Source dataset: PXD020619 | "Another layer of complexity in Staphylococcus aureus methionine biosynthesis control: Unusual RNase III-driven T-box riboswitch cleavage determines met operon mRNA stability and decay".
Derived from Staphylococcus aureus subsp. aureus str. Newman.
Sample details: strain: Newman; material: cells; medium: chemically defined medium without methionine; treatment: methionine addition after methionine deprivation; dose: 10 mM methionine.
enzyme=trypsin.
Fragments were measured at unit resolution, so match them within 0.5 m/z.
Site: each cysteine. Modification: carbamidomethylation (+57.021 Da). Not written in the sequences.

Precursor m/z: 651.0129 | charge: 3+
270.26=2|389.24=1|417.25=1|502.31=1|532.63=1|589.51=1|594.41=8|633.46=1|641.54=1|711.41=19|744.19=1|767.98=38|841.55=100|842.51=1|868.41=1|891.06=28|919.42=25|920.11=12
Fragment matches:
  841.55 y14++
  767.98 y13++
  891.06 y15++
  919.42 y16++
  711.41 y12++
  594.41 y15+++
  270.26 b3
  417.25 b4
Sequences that fit:
1. LGVFLDELGLTDEEK[+8.0142]EK[+8.0142]: 90%
Molecular formula: C74[13C]12H139N15[15N]4O31
Monoisotopic mass: 1950.0168 Da
Intensity explained: 90%
Bond coverage: 5 of 16
Protein: Amidohydrolase family protein (NWMN_2479, A0A0H3KJ04)
Residues: 304-320
Organism: Staphylococcus aureus
Neutral mass: 1950.017 Da
Order not shown by the fragments: D6-K17